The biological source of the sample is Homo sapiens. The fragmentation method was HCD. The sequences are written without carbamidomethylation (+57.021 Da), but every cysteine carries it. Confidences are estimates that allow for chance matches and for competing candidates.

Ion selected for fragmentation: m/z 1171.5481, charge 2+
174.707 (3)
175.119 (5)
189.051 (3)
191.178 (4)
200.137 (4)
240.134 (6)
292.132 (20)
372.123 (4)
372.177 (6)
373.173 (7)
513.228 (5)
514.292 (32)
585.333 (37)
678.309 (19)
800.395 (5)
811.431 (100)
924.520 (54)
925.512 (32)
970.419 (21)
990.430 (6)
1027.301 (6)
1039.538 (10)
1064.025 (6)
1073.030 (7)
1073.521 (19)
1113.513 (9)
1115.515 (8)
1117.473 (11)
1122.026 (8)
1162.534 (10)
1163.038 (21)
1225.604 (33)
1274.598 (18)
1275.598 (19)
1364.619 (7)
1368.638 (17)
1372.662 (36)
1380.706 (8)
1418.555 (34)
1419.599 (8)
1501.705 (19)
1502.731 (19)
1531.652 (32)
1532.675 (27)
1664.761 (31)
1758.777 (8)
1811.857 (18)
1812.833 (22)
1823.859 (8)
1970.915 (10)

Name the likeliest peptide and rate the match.
1. KEDGTFYEFGEDIPEAPERL: 0.99

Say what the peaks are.
514.292 (y4); 585.333 (y5); 811.431 (y7); 924.520 (y8); 1039.538 (y9); 1225.604 (y11); 1372.662 (y12); 1501.705 (y13); 1664.761 (y14); 1811.857 (y15); 373.173 (b3); 678.309 (b6); 970.419 (b8); 1117.473 (b9); 1418.555 (b12); 1531.652 (b13); 240.134 (b2-H2O); 513.228 (b5-H2O); 1162.534 (precursor-H2O^2); 1163.038 (precursor-NH3^2)

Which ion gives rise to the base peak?
The identity of the m/z 811.431 peak is y7: the last 7 residues (PEAPERL), charge 1+.

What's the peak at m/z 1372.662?
For m/z 1372.662, the assignment is y12: the last 12 residues (FGEDIPEAPERL), charge 1+.

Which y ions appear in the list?
y4, y5, y7, y8, y9, y11, y12, y13, y14 and y15.

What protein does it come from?
Asparagine--tRNA ligase, cytoplasmic (NARS1, O43776), residues 407 to 426.